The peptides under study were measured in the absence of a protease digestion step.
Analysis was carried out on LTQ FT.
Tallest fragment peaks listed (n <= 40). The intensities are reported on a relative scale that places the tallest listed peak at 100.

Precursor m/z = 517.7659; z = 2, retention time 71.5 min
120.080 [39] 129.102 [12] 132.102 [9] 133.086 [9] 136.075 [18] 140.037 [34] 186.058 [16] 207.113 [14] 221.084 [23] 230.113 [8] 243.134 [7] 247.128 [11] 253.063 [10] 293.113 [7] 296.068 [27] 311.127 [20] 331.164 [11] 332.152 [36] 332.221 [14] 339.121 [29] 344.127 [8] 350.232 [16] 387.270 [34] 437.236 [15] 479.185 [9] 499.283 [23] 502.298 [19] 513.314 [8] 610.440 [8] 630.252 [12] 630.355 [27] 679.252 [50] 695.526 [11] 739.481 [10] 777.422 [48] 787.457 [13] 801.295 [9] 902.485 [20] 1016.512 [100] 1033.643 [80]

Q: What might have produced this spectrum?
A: QEFGADVRL
Confidence: 0.99

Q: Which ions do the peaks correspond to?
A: 120.080: immonium F; 132.102: y1; 230.113: a2; 387.270: y3; 502.298: y4; 630.252: b6-H2O; 630.355: y6; 777.422: y7